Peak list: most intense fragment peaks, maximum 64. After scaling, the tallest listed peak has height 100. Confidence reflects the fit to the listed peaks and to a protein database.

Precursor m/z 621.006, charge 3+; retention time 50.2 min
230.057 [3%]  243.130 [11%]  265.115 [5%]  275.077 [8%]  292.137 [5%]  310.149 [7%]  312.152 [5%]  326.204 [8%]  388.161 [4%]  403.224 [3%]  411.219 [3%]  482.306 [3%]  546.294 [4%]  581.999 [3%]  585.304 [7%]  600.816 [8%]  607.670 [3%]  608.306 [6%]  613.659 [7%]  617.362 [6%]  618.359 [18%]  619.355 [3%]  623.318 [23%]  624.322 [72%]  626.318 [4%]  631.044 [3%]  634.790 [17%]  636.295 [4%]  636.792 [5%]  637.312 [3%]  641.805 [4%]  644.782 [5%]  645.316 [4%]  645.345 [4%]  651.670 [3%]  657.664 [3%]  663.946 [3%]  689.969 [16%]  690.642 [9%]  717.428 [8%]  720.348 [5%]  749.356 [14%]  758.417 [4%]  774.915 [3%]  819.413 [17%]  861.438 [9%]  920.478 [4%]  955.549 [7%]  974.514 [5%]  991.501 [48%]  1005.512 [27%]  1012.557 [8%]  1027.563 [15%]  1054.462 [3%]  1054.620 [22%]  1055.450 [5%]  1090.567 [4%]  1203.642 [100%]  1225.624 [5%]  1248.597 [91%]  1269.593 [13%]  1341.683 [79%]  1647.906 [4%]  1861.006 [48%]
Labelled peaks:
y8	758.417
y17^2	774.915
y18	1647.906
precursor	1861.006
Possible identities:
1. VNVNGGAIAIGHPLGATGSR	0.60
2. none of these	0.40
Measured neutral mass: 1859.996 Da

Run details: The origin of the sample is Cuniculiplasma divulgatum. Cells bead-beaten in ammonium bicarbonate with protease inhibitors; RapiGest denaturation, DTT/iodoacetamide, overnight trypsin digestion; glycophosphorylase B standard spiked; nanoACQUITY UPLC with SYNAPT G2-Si label-free quantification. enzyme=trypsin.